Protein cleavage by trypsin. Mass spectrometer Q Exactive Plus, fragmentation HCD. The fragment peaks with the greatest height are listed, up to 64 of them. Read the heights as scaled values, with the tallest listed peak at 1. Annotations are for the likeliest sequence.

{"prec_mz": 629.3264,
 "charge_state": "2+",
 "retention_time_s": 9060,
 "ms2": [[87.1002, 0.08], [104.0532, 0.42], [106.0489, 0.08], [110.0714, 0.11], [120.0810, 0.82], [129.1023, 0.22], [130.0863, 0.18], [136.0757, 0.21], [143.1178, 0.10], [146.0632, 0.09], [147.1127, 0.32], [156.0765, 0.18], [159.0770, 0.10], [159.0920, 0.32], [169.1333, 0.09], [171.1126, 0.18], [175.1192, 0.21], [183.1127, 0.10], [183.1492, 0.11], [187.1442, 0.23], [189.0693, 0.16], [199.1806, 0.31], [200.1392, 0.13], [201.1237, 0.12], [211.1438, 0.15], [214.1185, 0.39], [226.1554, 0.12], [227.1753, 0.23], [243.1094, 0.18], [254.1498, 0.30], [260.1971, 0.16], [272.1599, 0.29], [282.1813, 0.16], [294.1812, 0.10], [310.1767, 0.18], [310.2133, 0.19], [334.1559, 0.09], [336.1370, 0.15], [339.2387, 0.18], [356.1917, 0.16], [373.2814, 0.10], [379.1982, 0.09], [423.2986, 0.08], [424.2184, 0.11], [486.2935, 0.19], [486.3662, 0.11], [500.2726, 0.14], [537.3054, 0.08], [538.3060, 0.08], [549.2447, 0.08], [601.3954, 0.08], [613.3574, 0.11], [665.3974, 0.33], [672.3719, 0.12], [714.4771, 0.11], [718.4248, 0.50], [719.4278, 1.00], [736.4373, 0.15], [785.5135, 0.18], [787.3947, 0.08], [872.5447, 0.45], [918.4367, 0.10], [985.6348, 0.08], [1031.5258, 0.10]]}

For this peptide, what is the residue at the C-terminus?
H, that is, histidine.

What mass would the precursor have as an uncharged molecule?
Evaluating 2 × (m/z − 1.00728) gives 1256.638 Da.

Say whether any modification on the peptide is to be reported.
None to report.

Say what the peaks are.
156.0765 is y1, 243.1094 is y2, 356.1917 is y3, 665.3974 is y6, 736.4373 is y7, 189.0693 is b2, 336.1370 is b3, 718.4248 is y7-18, 282.1813 is internal APL, 310.2133 is internal PLV, 423.2986 is internal PLVL, 104.0532 is immonium M, 110.0714 is immonium H, 120.0810 is immonium F, 159.0920 is immonium W

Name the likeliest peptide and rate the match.
MGFWAPLVLSH (very strong)

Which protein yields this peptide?
Charged multivesicular body protein 7 (Chmp7, Q8R1T1), residues 53 to 63.

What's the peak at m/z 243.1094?
Ion: y2. m/z: 243.1094. Corresponds to the last 2 residues (SH), charge 1+.

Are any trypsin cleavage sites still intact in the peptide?
There are none.